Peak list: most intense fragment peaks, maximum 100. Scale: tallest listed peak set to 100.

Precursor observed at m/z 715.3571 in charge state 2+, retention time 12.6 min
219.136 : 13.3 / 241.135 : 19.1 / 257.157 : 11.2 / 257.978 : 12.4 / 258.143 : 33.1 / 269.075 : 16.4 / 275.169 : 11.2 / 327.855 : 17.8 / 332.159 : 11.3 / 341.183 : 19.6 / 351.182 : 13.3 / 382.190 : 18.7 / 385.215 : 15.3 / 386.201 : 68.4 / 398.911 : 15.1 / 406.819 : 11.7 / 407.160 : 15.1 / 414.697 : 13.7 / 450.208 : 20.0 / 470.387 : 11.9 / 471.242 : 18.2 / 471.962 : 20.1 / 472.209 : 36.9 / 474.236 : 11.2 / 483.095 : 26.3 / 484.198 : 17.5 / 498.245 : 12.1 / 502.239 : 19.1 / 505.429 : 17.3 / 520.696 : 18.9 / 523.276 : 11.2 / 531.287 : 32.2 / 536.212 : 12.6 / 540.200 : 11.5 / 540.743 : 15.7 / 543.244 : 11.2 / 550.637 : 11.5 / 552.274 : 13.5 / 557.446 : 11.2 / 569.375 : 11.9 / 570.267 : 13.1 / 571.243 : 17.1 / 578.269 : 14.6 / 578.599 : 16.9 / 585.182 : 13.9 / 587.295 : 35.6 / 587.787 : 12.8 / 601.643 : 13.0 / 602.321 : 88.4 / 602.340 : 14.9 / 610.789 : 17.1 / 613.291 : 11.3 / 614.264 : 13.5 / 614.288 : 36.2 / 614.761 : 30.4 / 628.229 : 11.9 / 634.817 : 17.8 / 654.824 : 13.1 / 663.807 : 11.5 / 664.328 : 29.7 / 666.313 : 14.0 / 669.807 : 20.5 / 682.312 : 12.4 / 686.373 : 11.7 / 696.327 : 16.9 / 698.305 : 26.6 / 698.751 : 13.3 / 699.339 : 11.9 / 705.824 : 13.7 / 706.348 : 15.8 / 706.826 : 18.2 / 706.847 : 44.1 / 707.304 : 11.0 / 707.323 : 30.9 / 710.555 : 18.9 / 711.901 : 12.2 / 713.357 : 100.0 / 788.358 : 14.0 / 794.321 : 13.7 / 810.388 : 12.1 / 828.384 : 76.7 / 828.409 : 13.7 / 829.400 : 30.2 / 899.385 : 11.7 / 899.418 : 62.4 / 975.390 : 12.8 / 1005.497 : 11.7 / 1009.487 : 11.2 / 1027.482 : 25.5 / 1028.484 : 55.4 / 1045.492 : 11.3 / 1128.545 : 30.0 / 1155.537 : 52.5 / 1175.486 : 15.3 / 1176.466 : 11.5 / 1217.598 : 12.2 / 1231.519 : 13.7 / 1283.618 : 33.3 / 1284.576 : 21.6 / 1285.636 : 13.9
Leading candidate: [Carbamidomethyl]-REEAAVDAQQQK
Match confidence: 0.40
Runners-up: REE[Carbamidomethyl]AAVDAQQQK (0.15); RE[Carbamidomethyl]EAAVDAQQQK (0.15)
Neutral mass: 1428.700 Da
Ion assignments for the leading candidate:
| m/z | ion |
|---|---|
| 257.157 | y(2)-H2O |
| 258.143 | y(2)-NH3 |
| 275.169 | y(2) |
| 385.215 | y(3)-H2O |
| 386.201 | y(3)-NH3 |
| 414.697 | b(7)(2+) |
| 450.208 | b(8)(2+) |
| 471.242 | y(9)-NH3(2+) |
| 472.209 | b(3) |
| 531.287 | y(4) |
| 543.244 | b(4) |
| 578.269 | b(10)(2+) |
| 602.321 | y(5) |
| 614.288 | b(5) |
| 696.327 | b(6)-NH3 |
| 699.339 | y(6)-H2O |
| 706.348 | p-H2O(2+) |
| 706.847 | p-NH3(2+) |
| 713.357 | b(6) |
| 810.388 | b(7)-H2O |
| 828.384 | b(7) |
| 899.418 | b(8) |
| 1009.487 | b(9)-H2O |
| 1027.482 | b(9) |
| 1155.537 | b(10) |
| 1283.618 | b(11) |

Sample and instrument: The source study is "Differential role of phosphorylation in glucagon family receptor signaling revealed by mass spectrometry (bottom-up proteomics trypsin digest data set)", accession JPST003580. In terms of species, the sample is from Homo sapiens. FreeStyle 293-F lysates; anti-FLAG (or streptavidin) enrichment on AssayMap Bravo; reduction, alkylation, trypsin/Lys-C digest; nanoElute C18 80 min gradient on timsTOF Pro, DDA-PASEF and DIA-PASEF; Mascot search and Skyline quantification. Digested with trypsin.